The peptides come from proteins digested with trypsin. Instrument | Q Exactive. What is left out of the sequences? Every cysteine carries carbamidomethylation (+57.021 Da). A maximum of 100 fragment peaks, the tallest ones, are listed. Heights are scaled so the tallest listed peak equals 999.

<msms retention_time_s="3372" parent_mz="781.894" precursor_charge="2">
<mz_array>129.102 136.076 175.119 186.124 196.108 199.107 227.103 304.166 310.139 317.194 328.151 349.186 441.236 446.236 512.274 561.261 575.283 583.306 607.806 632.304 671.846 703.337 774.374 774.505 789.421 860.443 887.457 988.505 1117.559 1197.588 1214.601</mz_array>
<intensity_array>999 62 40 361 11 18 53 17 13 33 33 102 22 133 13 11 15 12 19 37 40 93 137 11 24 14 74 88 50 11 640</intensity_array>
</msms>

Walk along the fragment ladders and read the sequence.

For precursor m/z 781.894 and charge 2+: neutral mass 1561.773 Da.

The y ladder begins at 19.018 (water plus a proton) and is read from the C-terminus:
y1 175.119: +156.101 = R
y3 317.194: +142.075 = a gap consistent with A + A
y5 561.261: +244.067 = a gap that may be D + E (this step gives no order)
y6 632.304: +71.043 = A
y7 703.337: +71.033 = A
y8 774.374: +71.037 = A
y9 887.457: +113.083 = L/I
y10 988.505: +101.048 = T
y12 1214.601: +226.096 = a gap that may be E + P (this step gives no order)
Gap from the last y ion to MH+: 348.18 = a stretch of undetermined residues

b ions in order from the N-terminus, measured from a proton (1.007):
b? 349.186: +348.179 = a stretch of undetermined residues
b? 446.236: +97.050 = P
b? 575.283: +129.047 = E
b? 789.421: +214.138 = a gap that may be L/I + T (this step gives no order)
b? 860.443: +71.022 = A
b? 1117.559: +257.116 = a gap that may be A + W, or E + Q (this step gives no order)

The complement of y 561.261 lies 115.03 from b 1117.559: D
The complement of y 317.194 lies 129.04 from b 1117.559: E

Reading, N- to C-terminus: {348.179}PETLAAADE{142.075}R (unresolved stretches are given as masses). Mass does not tell L from I, so L stands for either.

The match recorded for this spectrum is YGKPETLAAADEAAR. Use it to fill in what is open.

YGK weighs 348.180, for the gap of 348.179.
AA weighs 142.074, for the gap of 142.075.
Its calculated mass is 1561.774 Da, and the precursor gives 1561.773.

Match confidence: 99%
Explained peaks: 136.076 immonium Y, 175.119 y1, 186.124 internal-GK, 199.107 internal-PE-CO, 227.103 internal-PE, 310.139 internal-PET-H2O, 317.194 y3, 328.151 internal-PET, 349.186 b3, 441.236 internal-PETL, 446.236 b4, 512.274 internal-PETLA, 561.261 y5, 575.283 b5, 583.306 internal-PETLAA, 607.806 y12 2+, 632.304 y6, 671.846 y13 2+, 703.337 y7, 774.374 y8, 789.421 b7, 860.443 b8, 887.457 y9, 988.505 y10, 1117.559 b11, 1197.588 y12-NH3, 1214.601 y12